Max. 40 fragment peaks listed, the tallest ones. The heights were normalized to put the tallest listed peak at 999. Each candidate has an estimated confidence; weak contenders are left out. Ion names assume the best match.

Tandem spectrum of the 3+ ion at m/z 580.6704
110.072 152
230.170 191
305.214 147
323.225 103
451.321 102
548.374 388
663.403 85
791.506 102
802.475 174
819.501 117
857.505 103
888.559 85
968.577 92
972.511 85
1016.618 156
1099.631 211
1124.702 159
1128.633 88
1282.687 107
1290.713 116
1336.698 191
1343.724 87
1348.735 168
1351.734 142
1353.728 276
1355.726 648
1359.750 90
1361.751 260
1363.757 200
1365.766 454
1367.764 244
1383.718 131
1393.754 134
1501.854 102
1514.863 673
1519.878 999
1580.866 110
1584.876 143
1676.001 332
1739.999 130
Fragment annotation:
- 451.321: y1
- 548.374: y2
- 663.403: b4
- 819.501: b5
- 857.505: y5-CH4SO
- 802.475: b5-NH3
- 1128.633: b8-CH4SO
- 791.506: a5
- 1739.999: p
- 305.214: cleaved tag
Candidate peptides:
- (tmtpro)-TSGLRPM(ox)EPK(tmtpro) (prob. 90%)
Elemental formula: C63[13C]14H132N16[15N]4O22S | Monoisotopic mass: 1738.9897 Da | Precursor mass error: -0.2 ppm | Share of listed intensity explained: 17% | Bond coverage: 4 of 9 | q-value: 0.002 | Protein match: Glycylpeptide N-tetradecanoyltransferase 2 (NMT2, O60551) | Order not fixed by the main ion series: T1-L4, P6-E8

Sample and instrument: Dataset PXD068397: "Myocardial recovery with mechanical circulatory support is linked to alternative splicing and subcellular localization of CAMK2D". The biological material was derived from Homo sapiens. Proteins were subjected to digestion with trypsin. These spectra were measured on Q Exactive HF-X. Fragment m/z values are singly charged equivalents where a charge could be assigned, and as recorded otherwise.